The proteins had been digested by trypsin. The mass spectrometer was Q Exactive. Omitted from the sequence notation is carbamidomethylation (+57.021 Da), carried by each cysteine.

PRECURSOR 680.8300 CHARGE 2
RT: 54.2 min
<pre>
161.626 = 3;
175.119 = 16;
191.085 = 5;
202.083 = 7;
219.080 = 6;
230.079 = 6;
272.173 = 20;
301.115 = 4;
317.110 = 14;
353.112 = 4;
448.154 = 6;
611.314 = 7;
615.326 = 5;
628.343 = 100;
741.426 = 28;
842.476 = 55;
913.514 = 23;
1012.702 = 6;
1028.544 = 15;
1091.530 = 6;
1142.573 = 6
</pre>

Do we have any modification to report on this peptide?
No, none.

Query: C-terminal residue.
It is arginine (R).

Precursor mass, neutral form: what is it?
1359.645 Da, obtained as 2 × (m/z − 1.00728).

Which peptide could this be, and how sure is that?
MSNDATLPLNER, probability 99%

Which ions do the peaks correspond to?
175.119	y1
628.343	y5
741.426	y6
842.476	y7
913.514	y8
1028.544	y9
1142.573	y10
219.080	b2
448.154	b4
611.314	y5-NH3
191.085	a2
202.083	int(SN)
230.079	int(ND)
301.115	int(NDA)
317.110	int(SND)

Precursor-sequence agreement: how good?
theoretical_mz=680.8299; error=+0.1 ppm.

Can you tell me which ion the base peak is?
The peak at m/z 628.343 is the ion y5, which here means the last 5 residues (PLNER), charge 1+.

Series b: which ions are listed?
b2 and b4.

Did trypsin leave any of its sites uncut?
No missed sites.